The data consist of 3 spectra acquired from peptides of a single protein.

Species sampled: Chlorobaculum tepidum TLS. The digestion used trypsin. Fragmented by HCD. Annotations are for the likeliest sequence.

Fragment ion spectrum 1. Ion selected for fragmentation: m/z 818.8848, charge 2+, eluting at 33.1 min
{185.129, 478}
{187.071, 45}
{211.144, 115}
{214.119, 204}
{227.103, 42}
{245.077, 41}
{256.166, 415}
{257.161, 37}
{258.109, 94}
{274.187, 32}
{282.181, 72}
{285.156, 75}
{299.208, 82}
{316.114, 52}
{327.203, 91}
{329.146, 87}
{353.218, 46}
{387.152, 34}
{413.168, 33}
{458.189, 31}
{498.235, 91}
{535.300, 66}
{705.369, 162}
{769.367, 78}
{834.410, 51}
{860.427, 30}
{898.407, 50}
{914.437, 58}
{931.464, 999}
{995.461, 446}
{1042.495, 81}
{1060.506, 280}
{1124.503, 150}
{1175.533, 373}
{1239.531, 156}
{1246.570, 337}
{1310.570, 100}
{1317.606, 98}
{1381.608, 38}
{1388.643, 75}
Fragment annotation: 274.187 [y2] | 535.300 [y4] | 769.367 [y6] | 898.407 [y7] | 995.461 [y8] | 498.235 [y8^2] | 1124.503 [y9] | 1239.531 [y10] | 1310.570 [y11] | 1381.608 [y12] | 185.129 [b2] | 256.166 [b3] | 327.203 [b4] | 257.161 [y2-NH3] | 705.369 [y6-CH4SO] | 834.410 [y7-CH4SO] | 931.464 [y8-CH4SO] | 1060.506 [y9-CH4SO] | 1175.533 [y10-CH4SO] | 1246.570 [y11-CH4SO] | 1317.606 [y12-CH4SO] | 1388.643 [y13-CH4SO] | 299.208 [a4] | 214.119 [internal AAA] | 258.109 [internal AAD] | 285.156 [internal AAAA] | 316.114 [internal ADE] | 329.146 [internal AAAD] | 387.152 [internal AADE] | 413.168 [internal ADEP]
Plausible peptides:
- LAAAADEPESM(+15.99)NFVR | confident, 99%

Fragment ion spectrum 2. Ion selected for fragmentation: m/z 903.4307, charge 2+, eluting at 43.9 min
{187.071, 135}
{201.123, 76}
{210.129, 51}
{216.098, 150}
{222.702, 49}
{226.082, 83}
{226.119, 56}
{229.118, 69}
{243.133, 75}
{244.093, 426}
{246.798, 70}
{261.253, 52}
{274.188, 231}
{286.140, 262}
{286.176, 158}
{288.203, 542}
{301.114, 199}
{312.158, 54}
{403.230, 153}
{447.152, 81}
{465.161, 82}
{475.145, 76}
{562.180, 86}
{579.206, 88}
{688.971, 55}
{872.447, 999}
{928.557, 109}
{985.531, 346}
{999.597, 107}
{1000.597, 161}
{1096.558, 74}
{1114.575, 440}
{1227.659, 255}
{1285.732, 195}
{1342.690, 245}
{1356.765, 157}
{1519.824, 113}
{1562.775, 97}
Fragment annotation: 288.203 [y2] | 403.230 [y3] | 872.447 [y8] | 985.531 [y9] | 1114.575 [y10] | 1227.659 [y11] | 1342.690 [y12] | 1562.775 [y14] | 244.093 [b2] | 301.114 [b3] | 579.206 [b5] | 1096.558 [y10-H2O] | 226.082 [b2-H2O] | 447.152 [b4-NH3] | 562.180 [b5-NH3] | 216.098 [a2] | 187.071 [internal EG] | 201.123 [internal DI-CO] | 229.118 [internal DI] | 243.133 [internal IE] | 465.161 [internal EGYD]
Plausible peptides:
- NEGYDIELPASVDDLR | confident, 99%

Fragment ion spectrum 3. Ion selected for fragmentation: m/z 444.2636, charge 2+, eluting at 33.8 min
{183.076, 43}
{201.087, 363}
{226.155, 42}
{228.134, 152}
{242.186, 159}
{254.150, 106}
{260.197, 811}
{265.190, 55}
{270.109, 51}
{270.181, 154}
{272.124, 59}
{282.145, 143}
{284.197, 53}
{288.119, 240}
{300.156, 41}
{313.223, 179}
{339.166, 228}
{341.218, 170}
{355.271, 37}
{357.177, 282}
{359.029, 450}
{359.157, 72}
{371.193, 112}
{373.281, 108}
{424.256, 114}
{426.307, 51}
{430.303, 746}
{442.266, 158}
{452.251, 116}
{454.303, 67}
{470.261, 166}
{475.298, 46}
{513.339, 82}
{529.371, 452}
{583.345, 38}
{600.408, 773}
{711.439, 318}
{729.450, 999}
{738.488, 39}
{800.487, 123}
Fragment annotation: 260.197 [y2] | 373.281 [y3] | 430.303 [y4] | 529.371 [y5] | 265.190 [y5^2] | 600.408 [y6] | 729.450 [y7] | 800.487 [y8] | 288.119 [b3] | 359.157 [b4] | 242.186 [y2-H2O] | 355.271 [y3-H2O] | 711.439 [y7-H2O] | 270.109 [b3-H2O] | 183.076 [internal AE-H2O] | 201.087 [internal AE] | 228.134 [internal AVG] | 270.181 [internal VGI] | 272.124 [internal AEA] | 282.145 [internal EAV-H2O] | 284.197 [internal GIL] | 300.156 [internal EAV] | 341.218 [internal AVGI] | 357.177 [internal EAVG] | 371.193 [internal AEAV]
Plausible peptides:
- SAEAVGILK | confident, 99%

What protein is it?
magnesium chelatase (bchH-1, Q8KB39).

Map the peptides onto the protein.
SAEAVGILK (318-326), NEGYDIELPASVDDLR (451-466), LAAAADEPESMNFVR (1002-1016).

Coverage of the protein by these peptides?
The covered part amounts to 40 of 1278 residues (3%).